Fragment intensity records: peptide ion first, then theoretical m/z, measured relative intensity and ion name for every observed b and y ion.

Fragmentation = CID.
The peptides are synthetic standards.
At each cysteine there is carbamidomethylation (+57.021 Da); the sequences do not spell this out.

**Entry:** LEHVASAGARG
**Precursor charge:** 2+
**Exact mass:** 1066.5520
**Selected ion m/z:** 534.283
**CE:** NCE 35
413.22/1.00(y9²⁺) 589.31/0.57(y7) 479.26/0.25(b4) 688.37/0.24(y8) 380.19/0.20(b3)
518.27/0.15(y6) 496.77/0.14(b10²⁺) 550.30/0.09(b5) 360.20/0.07(y4) 431.24/0.07(y5)
477.74/0.06(y10²⁺) 825.43/0.06(y9) 637.33/0.04(b6) 708.37/0.04(b7) 243.13/0.01(b2)

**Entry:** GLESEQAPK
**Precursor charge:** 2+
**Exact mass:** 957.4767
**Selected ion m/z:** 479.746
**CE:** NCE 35
788.38/1.00(y7) 659.34/0.89(y6) 715.33/0.55(b7) 244.17/0.53(y2) 394.69/0.43(y7²⁺)
315.20/0.40(y3) 171.11/0.39(b2) 644.29/0.23(b6) 300.16/0.18(b3) 572.30/0.18(y5)
443.26/0.17(y4) 387.19/0.11(b4) 516.23/0.10(b5) 451.23/0.05(y8²⁺) 812.38/0.05(b8)
147.11/0.03(y1)

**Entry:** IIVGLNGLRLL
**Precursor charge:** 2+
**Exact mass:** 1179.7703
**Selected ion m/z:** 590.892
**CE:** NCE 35
477.81/1.00(y9²⁺) 525.35/0.86(b10²⁺) 468.80/0.81(b9²⁺) 954.61/0.77(y9) 855.54/0.57(y8)
936.60/0.53(b9) 685.44/0.50(y6) 571.39/0.36(y5) 401.29/0.32(y3) 227.18/0.29(b2)
496.35/0.24(b5) 780.50/0.18(b8) 245.19/0.16(y2) 798.52/0.12(y7) 514.37/0.11(y4)
610.39/0.11(b6) 326.24/0.10(b3) 383.27/0.10(b4) 534.35/0.08(y10²⁺) 1049.68/0.08(b10)
667.41/0.06(b7) 399.76/0.02(y7²⁺) 1067.69/0.02(y10)

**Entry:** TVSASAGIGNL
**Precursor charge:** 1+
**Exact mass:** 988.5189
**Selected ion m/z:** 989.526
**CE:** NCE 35
789.41/1.00(y9) 687.37/0.87(b8) 858.43/0.79(b10) 631.34/0.54(y7) 544.31/0.47(y6)
473.27/0.35(y5) 744.39/0.28(b9) 702.38/0.24(y8) 574.28/0.15(b7) 517.26/0.13(b6)
416.25/0.06(y4) 888.48/0.03(y10) 446.22/0.01(b5)